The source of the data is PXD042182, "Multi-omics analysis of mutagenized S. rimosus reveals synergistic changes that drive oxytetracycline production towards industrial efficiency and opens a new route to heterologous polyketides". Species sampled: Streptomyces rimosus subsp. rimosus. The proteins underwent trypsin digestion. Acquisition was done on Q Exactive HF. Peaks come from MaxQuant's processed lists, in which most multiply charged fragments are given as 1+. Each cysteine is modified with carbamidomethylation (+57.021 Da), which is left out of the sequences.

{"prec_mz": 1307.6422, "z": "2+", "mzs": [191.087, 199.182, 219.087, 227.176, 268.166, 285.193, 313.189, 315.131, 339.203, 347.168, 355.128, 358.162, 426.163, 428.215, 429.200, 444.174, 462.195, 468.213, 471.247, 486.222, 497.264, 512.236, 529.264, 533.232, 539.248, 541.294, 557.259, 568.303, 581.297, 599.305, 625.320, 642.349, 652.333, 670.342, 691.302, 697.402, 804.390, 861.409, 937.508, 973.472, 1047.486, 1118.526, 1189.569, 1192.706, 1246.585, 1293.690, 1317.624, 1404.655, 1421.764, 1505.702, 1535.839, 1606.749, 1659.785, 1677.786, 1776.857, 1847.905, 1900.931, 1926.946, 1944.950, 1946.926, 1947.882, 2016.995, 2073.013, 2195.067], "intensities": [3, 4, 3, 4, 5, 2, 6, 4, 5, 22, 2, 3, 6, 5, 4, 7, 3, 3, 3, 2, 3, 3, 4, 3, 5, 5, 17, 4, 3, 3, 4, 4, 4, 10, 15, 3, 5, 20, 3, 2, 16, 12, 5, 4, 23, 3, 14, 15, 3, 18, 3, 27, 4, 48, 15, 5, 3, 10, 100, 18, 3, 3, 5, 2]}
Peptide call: LIEDAGAPAVATTSAGAAWGLGTADGDR
Match probability: 0.99
Alternatives: none found
Molecular formula: C111H176N32O41
Bond coverage: 22 of 27
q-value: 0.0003
Protein: Carboxyvinyl-carboxyphosphonate phosphorylmutase (bcpA1, A0ABY3YUX1)
Location: 50-77
Peak identities:
347.168: y3
462.195: y4
533.232: y5
691.302: y7
804.390: y8
861.409: y9
1047.486: y10
1118.526: y11
1189.569: y12
1246.585: y13
1317.624: y14
1404.655: y15
1505.702: y16
1606.749: y17
1677.786: y18
1776.857: y19
1847.905: y20
1944.950: y21
2073.013: y23
227.176: b2
471.247: b4
599.305: b6
670.342: b7
937.508: b10
1659.785: y18-H2O
1926.946: y21-H2O
581.297: b6-H2O
652.333: b7-H2O
199.182: a2
642.349: a7
268.166: int. PAV
315.131: int. DAGA
339.203: int. APAV
358.162: int. IED
429.200: int. IEDA